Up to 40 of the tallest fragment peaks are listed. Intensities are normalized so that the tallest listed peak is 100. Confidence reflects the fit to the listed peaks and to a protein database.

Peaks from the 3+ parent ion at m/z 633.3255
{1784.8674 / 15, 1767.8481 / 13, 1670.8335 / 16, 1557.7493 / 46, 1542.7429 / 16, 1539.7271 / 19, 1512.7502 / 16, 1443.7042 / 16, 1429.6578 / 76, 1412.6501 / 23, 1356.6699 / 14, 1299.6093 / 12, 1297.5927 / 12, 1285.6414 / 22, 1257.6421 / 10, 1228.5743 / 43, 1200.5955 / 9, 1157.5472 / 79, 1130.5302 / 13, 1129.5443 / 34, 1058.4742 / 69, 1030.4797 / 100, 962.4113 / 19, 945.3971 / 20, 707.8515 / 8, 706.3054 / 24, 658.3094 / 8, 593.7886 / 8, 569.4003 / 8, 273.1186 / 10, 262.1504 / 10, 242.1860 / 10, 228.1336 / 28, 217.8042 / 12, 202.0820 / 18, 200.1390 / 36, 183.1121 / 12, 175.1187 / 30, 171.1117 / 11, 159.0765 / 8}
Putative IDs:
#1 QVKLDEQLMEMQHLR | very likely, 90%
Modifications: none
Error: -0.2 ppm
Explained intensity: 22%
Bond coverage: 4 of 14
Protein's organism: Homo sapiens
Neutral mass: 1896.955 Da
Order taken from the database: Q1-V2, D5-L14
Marked peaks: 175.1187 is y1 | 1429.6578 is y11 | 1542.7429 is y12 | 1670.8335 is y13 | 228.1336 is b2 | 1297.5927 is y10-NH3 | 200.1390 is a2

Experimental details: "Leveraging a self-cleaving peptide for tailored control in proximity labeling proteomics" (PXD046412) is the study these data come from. The sample was obtained from Homo sapiens. The study tests a T2A self-cleaving peptide and a non-cleavable mutant as matched controls for TurboID proximity labeling, so that the protein of interest is present in both experimental and control setups. It is applied to find interactors of the glucocorticoid receptor and the SARS-CoV-2 nucleocapsid and NSP7 proteins in doxycycline-inducible human cells. Proteins were subjected to digestion with trypsin. Data acquired on Q Exactive HF. Peaks come from MaxQuant's processed lists, in which most multiply charged fragments are given as 1+.